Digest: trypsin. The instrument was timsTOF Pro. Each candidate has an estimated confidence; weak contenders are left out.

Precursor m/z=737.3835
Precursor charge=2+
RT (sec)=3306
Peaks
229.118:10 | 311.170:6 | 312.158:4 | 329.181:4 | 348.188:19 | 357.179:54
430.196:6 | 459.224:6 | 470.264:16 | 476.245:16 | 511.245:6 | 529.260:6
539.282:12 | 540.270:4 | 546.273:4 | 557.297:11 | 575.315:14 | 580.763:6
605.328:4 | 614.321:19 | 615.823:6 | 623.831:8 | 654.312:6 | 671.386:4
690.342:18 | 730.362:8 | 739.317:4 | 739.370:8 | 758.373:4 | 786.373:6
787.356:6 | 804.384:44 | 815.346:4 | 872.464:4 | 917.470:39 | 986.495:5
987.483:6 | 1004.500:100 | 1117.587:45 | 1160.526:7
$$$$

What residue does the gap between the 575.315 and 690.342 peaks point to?
The step is 115.027; aspartate (D) has residue mass 115.027 and matches it.

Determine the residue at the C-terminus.
Lysine (K).

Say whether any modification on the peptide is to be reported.
No reportable modification.

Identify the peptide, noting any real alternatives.
DLQISLNDVQGSGK
Posterior probability: 99%
Other contenders: none found

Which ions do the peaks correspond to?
{"229.118": "b2", "329.181": "a3", "348.188": "y4", "357.179": "b3", "430.196": "int(SLND)", "459.224": "y5-NH3", "470.264": "b4", "476.245": "y5", "539.282": "b5-H2O", "540.270": "b5-NH3", "557.297": "b5", "575.315": "y6", "614.321": "y12-H2O^2", "690.342": "y7", "786.373": "y8-H2O", "787.356": "y8-NH3", "804.384": "y8", "917.470": "y9", "986.495": "y10-H2O", "987.483": "y10-NH3", "1004.500": "y10", "1117.587": "y11"}

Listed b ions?
b2, b3, b4 and b5.